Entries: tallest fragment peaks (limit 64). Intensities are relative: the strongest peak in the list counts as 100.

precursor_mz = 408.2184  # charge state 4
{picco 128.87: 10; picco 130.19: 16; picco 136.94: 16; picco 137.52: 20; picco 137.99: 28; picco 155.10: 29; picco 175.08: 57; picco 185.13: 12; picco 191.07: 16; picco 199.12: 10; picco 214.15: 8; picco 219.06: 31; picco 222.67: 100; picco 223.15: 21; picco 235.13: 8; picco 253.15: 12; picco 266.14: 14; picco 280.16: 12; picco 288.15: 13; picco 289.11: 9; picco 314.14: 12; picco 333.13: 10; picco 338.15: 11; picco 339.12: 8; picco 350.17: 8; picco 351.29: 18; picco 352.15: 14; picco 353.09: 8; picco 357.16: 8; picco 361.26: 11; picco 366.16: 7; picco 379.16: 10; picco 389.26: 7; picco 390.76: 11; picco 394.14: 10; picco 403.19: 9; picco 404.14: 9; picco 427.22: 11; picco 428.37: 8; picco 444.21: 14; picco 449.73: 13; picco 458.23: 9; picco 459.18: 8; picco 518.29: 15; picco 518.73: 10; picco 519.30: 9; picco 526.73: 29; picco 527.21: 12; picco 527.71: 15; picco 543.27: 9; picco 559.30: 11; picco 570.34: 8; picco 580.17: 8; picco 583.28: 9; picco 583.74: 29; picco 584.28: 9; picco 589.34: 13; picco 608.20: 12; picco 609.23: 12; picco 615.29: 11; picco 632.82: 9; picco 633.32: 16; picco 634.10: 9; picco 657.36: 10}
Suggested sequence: FAM[Oxidation]VLHQIDDIRR, probability 0.99
Modified residues: oxidation on M3
Chemical formula: C71H116N22O20S
Calculated mass: 1628.8457 Da
Explained intensity: 33%
Cleavages seen: 9 of 12
Organism: Trichodesmium erythraeum
Peak annotations: 222.67 y3++; 175.08 y1; 219.06 b2; 526.73 y8++; 191.07 a2; 444.21 y3; 559.30 y4; 394.14 y6++; 583.28 y9++; 458.23 y7++; 632.82 y10++; 389.26 y9+++; 366.16 b3

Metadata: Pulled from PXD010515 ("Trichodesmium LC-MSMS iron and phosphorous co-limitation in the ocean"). Sample: Trichodesmium erythraeum IMS101. Experimental condition: strain: IMS101. The proteins had been digested by trypsin. Acquisition instrument: Orbitrap Fusion. Low-resolution MS/MS; allow 0.5 m/z on fragment masses.